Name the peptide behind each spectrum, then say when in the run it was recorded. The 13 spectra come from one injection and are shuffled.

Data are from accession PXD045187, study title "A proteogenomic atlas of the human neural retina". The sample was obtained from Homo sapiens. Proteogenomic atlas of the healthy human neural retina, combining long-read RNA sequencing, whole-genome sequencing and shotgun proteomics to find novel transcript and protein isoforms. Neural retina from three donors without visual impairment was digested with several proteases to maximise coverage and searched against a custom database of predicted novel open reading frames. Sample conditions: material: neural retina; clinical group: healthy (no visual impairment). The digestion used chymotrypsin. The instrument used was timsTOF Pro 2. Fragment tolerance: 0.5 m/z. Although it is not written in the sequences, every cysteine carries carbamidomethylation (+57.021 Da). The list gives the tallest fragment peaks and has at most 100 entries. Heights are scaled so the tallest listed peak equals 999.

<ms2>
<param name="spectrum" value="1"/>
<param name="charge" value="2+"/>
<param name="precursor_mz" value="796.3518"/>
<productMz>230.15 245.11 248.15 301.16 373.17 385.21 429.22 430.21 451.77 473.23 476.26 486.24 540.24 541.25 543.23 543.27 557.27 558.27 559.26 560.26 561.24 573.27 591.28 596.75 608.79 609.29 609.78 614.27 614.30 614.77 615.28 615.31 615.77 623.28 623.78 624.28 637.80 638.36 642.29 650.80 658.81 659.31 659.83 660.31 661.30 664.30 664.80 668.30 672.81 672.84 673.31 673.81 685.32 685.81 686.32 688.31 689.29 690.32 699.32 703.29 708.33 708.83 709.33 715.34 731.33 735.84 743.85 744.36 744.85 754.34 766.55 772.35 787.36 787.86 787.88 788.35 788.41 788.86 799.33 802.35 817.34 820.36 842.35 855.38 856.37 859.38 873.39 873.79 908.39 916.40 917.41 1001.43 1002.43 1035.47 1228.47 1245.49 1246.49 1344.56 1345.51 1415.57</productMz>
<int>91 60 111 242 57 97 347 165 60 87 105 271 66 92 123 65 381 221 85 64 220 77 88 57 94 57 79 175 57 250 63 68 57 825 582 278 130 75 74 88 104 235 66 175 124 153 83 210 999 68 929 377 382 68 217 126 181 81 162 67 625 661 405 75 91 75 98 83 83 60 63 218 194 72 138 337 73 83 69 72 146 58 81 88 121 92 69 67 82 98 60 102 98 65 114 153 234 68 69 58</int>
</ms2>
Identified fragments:
mz,ion
248.15,y_3
476.26,y_5
591.28,y_6
820.36,y_8
1035.47,y_10
301.16,b_2
429.22,b_3
486.24,b_4
557.27,b_5
685.32,b_6
772.35,b_7
873.39,b_8
1001.43,b_9
1245.49,b_11
1344.56,b_12
1415.57,b_13
230.15,y_3-H2O
573.27,y_6-H2O
802.35,y_8-H2O
540.24,b_5-NH3
668.30,b_6-NH3
754.34,b_7-H2O
855.38,b_8-H2O
856.37,b_8-NH3
1228.47,b_11-NH3
744.36,a_7
787.36,p-H2O 2+
1345.51,b_12 isotope
Interpretation: NWQGAQSTQDEVAAS - 99%
Eluted at 18.3 min

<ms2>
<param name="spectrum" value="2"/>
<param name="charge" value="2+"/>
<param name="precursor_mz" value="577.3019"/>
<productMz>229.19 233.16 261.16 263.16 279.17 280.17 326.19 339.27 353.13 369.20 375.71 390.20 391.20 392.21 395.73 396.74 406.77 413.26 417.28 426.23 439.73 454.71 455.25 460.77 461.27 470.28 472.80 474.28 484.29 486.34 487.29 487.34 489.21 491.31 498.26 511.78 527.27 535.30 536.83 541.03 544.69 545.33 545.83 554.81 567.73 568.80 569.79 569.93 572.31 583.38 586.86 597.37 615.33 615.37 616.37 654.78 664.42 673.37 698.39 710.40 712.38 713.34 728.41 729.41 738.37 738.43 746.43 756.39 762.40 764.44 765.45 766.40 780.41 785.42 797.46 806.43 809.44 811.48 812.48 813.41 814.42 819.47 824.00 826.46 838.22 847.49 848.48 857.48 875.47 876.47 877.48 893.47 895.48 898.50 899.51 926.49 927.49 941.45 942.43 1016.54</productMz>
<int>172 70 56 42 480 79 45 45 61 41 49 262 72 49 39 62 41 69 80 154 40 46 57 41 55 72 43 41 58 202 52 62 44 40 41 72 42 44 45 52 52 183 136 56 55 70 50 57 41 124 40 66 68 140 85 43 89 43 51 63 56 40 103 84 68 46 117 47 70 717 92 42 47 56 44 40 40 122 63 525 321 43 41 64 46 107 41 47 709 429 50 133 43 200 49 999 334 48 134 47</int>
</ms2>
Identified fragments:
mz,ion
279.17,y_2
426.23,y_3
764.44,y_6
893.47,y_7
390.20,b_3
615.37,b_5
728.41,b_6
875.47,b_7
746.43,y_6-H2O
597.37,b_5-H2O
710.40,b_6-H2O
857.48,b_7-H2O
233.16,a_2
847.49,a_7
391.20,b_3 isotope
765.45,y_6 isotope
876.47,b_7 isotope
Interpretation: M[Oxidation]LEPKIFPY - 99%
Eluted at 31.2 min

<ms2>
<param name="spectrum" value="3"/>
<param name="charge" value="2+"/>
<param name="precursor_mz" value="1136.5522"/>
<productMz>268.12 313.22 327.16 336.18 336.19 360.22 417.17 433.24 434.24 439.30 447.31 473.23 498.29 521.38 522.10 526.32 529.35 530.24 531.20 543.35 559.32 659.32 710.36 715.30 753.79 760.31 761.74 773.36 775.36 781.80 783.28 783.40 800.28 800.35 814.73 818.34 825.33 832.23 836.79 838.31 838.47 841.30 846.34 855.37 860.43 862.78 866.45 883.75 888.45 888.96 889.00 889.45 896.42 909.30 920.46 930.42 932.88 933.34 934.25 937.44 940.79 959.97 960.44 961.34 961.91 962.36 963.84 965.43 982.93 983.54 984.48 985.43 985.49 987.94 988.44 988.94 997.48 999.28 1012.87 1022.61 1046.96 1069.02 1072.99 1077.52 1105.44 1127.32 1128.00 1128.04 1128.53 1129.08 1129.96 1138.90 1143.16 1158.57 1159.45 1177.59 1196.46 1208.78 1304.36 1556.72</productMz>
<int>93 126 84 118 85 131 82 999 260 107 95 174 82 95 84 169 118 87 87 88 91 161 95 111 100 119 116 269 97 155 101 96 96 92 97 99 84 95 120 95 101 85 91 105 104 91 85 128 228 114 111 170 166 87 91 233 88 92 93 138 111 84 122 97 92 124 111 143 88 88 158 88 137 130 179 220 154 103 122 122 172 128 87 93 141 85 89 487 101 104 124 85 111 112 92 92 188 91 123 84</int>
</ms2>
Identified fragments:
mz,ion
336.18,y_3
433.24,y_4
659.32,y_6
773.36,y_8
983.54,y_10
1208.78,y_12
526.32,b_6
783.28,b_8
1556.72,b_16
327.16,a_4
498.29,a_6
1128.04,p-H2O 2+
434.24,y_4 isotope
Interpretation: ALIGGNQEGSHPQPLGGPEPGPY - 99%
Eluted at 26.8 min

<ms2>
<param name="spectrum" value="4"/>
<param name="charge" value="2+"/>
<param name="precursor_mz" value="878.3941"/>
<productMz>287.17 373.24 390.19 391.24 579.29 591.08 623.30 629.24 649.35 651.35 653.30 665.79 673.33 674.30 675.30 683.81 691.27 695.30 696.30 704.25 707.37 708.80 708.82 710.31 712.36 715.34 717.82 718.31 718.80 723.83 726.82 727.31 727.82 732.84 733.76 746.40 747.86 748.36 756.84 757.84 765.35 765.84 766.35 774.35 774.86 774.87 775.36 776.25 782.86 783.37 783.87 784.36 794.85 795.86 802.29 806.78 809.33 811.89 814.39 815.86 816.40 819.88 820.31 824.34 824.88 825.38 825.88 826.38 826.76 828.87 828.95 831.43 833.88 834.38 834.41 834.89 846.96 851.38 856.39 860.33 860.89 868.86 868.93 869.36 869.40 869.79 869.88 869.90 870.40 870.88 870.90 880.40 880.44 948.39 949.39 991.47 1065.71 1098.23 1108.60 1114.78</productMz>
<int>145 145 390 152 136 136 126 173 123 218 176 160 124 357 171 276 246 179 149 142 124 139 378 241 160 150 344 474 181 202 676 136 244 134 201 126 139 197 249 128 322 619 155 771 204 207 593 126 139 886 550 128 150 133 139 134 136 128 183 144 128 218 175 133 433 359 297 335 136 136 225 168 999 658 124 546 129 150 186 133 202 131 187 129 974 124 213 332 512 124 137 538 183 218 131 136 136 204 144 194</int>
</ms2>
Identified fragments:
mz,ion
707.37,y_7
1065.71,y_10
390.19,b_4
691.27,b_7
820.31,b_8
948.39,b_9
726.82,b_14 2+
783.37,b_15 2+
833.88,b_16 2+
673.33,b_7-H2O
802.29,b_8-H2O
373.24,b_4-NH3 or y_4-H2O
869.40,p-H2O 2+
949.39,b_9 isotope
Interpretation: SSSQGEDEKTSQTSLTA - 99%
Eluted at 11.7 min

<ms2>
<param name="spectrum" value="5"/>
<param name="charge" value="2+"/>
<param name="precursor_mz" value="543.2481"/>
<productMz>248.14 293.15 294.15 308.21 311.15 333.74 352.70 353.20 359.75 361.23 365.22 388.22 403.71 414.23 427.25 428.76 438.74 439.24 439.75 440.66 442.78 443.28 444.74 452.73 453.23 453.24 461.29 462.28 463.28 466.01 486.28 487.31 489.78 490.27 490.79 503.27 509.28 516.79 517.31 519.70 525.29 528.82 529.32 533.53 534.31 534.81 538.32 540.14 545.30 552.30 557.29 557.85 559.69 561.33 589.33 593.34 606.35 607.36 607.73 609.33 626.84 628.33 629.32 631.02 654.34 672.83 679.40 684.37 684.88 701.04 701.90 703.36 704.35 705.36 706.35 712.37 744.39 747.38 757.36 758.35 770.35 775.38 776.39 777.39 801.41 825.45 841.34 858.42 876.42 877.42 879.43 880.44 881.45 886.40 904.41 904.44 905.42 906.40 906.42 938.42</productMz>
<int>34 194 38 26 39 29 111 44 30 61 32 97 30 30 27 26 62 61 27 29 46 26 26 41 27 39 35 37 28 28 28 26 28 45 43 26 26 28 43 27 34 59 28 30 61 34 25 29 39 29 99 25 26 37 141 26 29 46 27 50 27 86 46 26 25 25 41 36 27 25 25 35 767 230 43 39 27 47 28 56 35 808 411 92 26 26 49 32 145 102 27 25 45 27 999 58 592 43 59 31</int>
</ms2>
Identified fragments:
mz,ion
311.15,y_2
881.45,y_7
938.42,y_8
361.23,b_3
490.27,b_4
589.33,b_5
704.35,b_6
352.70,b_6 2+
775.38,b_7
388.22,b_7 2+
904.41,b_8
293.15,y_2-H2O
757.36,b_7-H2O
758.35,b_7-NH3
886.40,b_8-H2O
876.42,a_8
705.36,b_6 isotope
776.39,b_7 isotope
Interpretation: FGREVDAEY - 99%
Eluted at 17.5 min

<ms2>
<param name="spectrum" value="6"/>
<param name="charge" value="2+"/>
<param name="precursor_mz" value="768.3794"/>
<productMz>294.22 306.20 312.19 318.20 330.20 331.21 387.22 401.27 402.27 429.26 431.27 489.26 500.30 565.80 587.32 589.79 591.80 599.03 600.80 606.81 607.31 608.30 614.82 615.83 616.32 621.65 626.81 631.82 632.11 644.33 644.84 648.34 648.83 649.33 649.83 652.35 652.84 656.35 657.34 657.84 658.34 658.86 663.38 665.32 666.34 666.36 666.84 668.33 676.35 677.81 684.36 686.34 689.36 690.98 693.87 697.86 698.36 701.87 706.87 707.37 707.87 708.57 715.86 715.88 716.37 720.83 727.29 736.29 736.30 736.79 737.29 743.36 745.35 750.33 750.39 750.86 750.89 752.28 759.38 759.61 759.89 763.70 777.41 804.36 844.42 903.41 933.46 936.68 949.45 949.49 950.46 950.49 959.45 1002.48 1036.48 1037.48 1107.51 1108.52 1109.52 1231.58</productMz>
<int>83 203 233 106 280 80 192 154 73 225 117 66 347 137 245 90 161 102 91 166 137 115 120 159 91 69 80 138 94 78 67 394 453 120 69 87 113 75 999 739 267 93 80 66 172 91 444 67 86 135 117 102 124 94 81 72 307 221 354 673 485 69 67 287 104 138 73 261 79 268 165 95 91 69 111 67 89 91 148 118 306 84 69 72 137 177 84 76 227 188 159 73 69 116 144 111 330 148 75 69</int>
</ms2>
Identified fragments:
mz,ion
306.20,y_3
663.38,y_6
777.41,y_7
949.45,y_9
1036.48,y_10
1107.51,y_11
668.33,y_13 2+
330.20,b_3
429.26,b_4
500.30,b_5
587.32,b_6
644.33,b_7
715.86,b_14 2+
312.19,b_3-H2O
401.27,a_4
759.61,p-H2O 2+
1037.48,y_10 isotope
1108.52,y_11 isotope
Interpretation: LSEVASGDNKQTTVS - 99%
Eluted at 11.9 min

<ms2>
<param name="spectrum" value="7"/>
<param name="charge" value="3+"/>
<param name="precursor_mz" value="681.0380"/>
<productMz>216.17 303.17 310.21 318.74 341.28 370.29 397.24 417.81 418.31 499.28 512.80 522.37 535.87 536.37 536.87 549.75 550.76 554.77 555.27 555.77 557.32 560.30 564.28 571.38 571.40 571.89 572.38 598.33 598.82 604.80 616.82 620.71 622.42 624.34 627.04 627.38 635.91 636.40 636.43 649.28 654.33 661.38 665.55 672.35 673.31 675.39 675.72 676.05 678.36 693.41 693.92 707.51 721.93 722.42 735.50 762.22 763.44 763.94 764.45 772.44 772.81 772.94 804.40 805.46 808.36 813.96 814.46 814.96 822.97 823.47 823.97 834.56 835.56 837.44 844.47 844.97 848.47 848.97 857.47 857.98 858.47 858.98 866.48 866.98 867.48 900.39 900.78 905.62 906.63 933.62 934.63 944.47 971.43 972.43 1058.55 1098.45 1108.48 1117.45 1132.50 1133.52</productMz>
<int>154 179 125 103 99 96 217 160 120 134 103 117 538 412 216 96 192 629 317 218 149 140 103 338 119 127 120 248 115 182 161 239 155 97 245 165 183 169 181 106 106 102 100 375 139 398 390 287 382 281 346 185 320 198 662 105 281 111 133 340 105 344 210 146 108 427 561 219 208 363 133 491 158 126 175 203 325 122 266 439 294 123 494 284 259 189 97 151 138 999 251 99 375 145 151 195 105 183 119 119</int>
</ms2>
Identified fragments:
mz,ion
310.21,y_2
397.24,y_3
900.39,y_8
1108.48,y_10
554.77,y_10 2+
636.43,b_6
318.74,b_6 2+
735.50,b_7
834.56,b_8
417.81,b_8 2+
933.62,b_9
535.87,b_10 2+
571.38,b_11 2+
635.91,b_12 2+
693.41,b_13 2+
721.93,b_14 2+
772.44,b_15 2+
822.97,b_16 2+
866.48,b_17 2+
341.28,a_3
971.43,y_9 or y_18 2+
675.39,p-H2O 3+
835.56,b_8 isotope
934.63,b_9 isotope
Interpretation: VLRPGLVVVHAEDGTTSKY - 99%
Eluted at 21.7 min

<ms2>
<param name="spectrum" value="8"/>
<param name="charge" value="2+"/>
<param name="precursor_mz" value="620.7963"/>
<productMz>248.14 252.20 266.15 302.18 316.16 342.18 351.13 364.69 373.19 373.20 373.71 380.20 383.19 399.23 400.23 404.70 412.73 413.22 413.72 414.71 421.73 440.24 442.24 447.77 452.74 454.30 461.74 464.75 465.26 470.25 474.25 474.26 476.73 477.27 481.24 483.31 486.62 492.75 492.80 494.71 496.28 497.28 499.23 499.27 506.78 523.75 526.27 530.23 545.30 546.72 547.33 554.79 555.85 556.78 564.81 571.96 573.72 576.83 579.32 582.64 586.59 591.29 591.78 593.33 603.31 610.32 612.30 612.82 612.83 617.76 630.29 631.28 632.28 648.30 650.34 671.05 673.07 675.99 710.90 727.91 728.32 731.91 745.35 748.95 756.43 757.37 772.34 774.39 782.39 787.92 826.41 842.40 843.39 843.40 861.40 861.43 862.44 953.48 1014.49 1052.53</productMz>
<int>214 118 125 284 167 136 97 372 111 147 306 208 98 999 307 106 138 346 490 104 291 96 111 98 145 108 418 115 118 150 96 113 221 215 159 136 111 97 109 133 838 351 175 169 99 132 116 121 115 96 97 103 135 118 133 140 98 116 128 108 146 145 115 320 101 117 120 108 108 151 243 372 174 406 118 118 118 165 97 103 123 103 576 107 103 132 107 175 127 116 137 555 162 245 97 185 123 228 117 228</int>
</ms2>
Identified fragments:
mz,ion
302.18,y_2
399.23,y_3
496.28,y_4
593.33,y_5
650.34,y_6
861.43,y_8
266.15,b_2
380.20,b_3
477.27,b_4
591.29,b_5
648.30,b_6
745.35,b_7
842.40,b_8
248.14,b_2-H2O
630.29,b_6-H2O
631.28,b_6-NH3
728.32,b_7-NH3
400.23,y_3 isotope
497.28,y_4 isotope
632.28,b_6-NH3 isotope
843.39,b_8 isotope
862.44,y_8 isotope
Interpretation: QHNPNGPPPPW - 99%
Eluted at 21.0 min

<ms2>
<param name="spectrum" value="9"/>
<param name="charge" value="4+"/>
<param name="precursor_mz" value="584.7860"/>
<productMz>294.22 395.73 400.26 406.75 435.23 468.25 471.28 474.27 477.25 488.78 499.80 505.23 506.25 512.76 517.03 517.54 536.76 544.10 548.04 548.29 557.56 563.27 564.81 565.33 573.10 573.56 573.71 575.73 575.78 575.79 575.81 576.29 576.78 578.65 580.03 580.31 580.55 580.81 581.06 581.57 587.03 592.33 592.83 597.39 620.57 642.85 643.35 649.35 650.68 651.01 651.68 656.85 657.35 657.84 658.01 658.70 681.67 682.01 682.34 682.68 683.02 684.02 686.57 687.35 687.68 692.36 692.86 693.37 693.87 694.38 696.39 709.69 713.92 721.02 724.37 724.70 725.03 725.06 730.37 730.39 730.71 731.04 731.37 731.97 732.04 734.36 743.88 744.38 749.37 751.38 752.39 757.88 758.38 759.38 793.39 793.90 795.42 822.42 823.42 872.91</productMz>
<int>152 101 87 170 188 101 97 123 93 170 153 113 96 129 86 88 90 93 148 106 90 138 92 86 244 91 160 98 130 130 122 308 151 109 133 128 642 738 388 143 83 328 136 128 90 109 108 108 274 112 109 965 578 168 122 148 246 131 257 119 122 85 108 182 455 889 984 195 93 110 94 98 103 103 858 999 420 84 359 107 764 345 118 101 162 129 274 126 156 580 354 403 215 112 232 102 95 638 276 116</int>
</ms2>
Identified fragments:
mz,ion
294.22,y_2
565.33,y_4
751.38,y_6
822.42,y_7
592.33,b_10 2+
656.85,b_11 2+
692.36,b_12 2+
757.88,b_13 2+
793.39,b_14 2+
724.70,b_19 3+
580.55,p-H2O 4+
752.39,y_6 isotope
823.42,y_7 isotope
Interpretation: AAEDRIRELEEAMAGERDKF - 99%
Eluted at 31.1 min

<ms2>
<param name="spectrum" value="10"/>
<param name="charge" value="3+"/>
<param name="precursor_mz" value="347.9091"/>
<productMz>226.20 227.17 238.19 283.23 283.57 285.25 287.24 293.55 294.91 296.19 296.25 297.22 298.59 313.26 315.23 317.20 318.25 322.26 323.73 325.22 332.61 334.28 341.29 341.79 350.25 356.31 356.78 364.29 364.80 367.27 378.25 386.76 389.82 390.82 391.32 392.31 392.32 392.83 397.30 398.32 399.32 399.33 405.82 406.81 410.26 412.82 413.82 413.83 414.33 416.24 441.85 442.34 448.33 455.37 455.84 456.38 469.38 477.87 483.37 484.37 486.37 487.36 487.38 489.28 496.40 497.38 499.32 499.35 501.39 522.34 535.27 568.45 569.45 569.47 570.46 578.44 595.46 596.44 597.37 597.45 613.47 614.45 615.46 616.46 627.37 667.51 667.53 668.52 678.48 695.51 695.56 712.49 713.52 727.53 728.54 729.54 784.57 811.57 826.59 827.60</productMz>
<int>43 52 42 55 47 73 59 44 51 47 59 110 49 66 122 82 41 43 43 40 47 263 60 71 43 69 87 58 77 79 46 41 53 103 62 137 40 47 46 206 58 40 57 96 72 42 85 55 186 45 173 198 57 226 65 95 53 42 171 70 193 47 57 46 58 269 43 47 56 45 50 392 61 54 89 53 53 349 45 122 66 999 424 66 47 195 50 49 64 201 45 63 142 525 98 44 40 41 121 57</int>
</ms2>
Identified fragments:
mz,ion
486.37,y_4
614.45,y_5
727.53,y_6
826.59,y_7
413.82,y_7 2+
315.23,b_3
712.49,b_6
356.78,b_6 2+
811.57,b_7
297.22,b_3-H2O
695.51,b_6-NH3
287.24,a_3
487.36,y_4 isotope
615.46,y_5 isotope
728.54,y_6 isotope
827.60,y_7 isotope
Interpretation: SKVIKRVVL - 99%
Eluted at 13.0 min

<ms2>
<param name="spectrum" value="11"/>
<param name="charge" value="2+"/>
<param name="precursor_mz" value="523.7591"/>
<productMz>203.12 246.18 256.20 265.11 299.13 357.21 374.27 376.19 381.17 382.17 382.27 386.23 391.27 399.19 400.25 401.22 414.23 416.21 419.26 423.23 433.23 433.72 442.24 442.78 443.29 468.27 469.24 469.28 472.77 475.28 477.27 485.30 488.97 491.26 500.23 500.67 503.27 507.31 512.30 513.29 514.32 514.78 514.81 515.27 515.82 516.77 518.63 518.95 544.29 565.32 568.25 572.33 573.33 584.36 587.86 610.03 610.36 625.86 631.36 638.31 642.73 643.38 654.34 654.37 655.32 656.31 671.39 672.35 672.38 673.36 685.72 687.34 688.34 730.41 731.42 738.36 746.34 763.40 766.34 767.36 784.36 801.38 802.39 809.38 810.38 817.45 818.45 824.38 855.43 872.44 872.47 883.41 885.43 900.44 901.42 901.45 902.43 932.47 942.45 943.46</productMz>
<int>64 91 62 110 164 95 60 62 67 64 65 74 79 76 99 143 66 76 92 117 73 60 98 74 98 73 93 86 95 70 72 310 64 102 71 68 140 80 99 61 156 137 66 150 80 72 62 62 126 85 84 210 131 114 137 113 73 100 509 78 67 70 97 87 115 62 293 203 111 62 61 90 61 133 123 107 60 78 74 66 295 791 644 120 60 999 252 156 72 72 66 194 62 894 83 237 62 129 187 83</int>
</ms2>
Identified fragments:
mz,ion
246.18,y_2
503.27,y_4
631.36,y_5
730.41,y_6
817.45,y_7
932.47,y_8
416.21,b_4
544.29,b_5
801.38,b_7
900.44,b_8
299.13,b_3-H2O
399.19,b_4-NH3
654.34,b_6-H2O
655.32,b_6-NH3
784.36,b_7-NH3
883.41,b_8-NH3
872.44,a_8
514.78,p-H2O 2+
656.31,b_6-NH3 isotope
818.45,y_7 isotope
901.42,b_8 isotope
Interpretation: NDSVKQEVQ - 99%
Eluted at 8.1 min

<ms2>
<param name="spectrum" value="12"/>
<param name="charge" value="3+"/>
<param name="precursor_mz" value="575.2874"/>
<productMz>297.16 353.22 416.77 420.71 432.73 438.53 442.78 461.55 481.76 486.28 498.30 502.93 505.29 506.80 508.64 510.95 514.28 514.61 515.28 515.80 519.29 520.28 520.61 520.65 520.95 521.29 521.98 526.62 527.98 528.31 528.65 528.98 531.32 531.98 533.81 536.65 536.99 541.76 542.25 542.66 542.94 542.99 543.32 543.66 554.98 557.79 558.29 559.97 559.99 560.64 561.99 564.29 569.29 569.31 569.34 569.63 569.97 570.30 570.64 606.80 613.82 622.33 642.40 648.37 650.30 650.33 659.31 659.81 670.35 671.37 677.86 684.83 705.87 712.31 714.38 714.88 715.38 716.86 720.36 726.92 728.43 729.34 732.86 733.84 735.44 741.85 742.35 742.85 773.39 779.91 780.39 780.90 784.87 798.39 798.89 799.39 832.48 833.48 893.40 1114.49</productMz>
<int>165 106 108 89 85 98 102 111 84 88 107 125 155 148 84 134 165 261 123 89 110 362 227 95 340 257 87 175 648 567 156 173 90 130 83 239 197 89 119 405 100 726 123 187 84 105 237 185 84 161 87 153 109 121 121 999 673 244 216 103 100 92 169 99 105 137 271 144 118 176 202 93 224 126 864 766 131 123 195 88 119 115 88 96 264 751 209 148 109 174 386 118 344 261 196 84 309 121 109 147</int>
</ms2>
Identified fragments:
mz,ion
297.16,y_2
712.31,y_6
420.71,y_7 2+
541.76,y_9 2+
684.83,y_12 2+
741.85,y_13 2+
798.39,y_14 2+
514.28,b_5
642.40,b_6
442.78,b_8 2+
506.80,b_9 2+
564.29,b_10 2+
650.33,b_12 2+
714.38,b_13 2+
779.91,b_14 2+
520.28,b_14 3+
569.63,p-H2O 3+
Interpretation: KINASKNQQDDGKMF - 99%
Eluted at 11.4 min

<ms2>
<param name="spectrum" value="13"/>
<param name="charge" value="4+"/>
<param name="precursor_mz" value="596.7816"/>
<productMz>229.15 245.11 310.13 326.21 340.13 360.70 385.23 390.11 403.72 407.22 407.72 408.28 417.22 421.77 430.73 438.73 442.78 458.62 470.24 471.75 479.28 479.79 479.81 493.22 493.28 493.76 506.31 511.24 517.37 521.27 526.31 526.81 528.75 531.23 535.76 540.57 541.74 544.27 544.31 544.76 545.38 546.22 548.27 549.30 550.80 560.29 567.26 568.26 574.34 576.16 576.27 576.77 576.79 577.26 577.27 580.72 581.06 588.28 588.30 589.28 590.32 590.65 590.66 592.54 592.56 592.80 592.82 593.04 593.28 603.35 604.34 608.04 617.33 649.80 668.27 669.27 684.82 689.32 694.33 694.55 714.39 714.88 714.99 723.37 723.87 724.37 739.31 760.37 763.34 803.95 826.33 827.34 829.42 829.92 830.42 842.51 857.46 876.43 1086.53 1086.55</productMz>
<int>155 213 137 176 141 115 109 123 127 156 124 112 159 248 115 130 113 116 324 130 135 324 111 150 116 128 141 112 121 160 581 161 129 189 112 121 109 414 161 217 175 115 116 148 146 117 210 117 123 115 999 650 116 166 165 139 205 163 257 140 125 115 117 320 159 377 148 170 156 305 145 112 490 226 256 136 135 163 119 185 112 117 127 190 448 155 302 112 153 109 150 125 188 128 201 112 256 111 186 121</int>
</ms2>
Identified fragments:
mz,ion
417.22,y_3
531.23,y_4
668.27,y_5
739.31,y_6
826.33,y_7
470.24,y_8 2+
576.27,y_10 2+
649.80,y_11 2+
842.51,b_7
1086.53,b_9
544.27,b_9 2+
617.33,b_10 2+
723.37,b_12 2+
714.39,y_12 2+ or b_12-H2O 2+
592.54,p-H2O 4+
669.27,y_5 isotope
Interpretation: KLRFPAEDEFPDLSAHNNHM[Oxidation] - 99%
Eluted at 25.3 min